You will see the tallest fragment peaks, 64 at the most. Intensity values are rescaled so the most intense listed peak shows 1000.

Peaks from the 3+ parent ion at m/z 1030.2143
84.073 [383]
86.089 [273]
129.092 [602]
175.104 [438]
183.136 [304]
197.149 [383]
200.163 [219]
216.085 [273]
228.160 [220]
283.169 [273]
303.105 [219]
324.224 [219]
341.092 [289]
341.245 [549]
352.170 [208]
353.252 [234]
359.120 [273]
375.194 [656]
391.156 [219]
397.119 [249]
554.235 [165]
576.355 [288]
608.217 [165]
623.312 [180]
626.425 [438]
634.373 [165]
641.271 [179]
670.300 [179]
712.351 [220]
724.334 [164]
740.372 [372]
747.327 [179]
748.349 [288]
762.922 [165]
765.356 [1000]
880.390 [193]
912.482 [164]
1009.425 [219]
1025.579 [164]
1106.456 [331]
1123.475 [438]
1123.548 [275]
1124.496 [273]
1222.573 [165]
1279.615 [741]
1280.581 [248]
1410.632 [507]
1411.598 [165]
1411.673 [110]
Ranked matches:
- KVILTAPGKNEDVTIVMGVNEDQFDAER 0.60
Peak identities: b3-17 at 324.224; int(NED) at 359.120; y3 at 375.194; b6 at 626.425; y6 at 765.356; y7 at 880.390; y8 at 1009.425; y9-17 at 1106.456; y9 at 1123.475

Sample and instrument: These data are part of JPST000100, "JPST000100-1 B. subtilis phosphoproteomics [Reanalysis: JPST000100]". Sample from Bacillus subtilis. Protein cleavage by trypsin. Instrument for these spectra: TripleTOF 5600.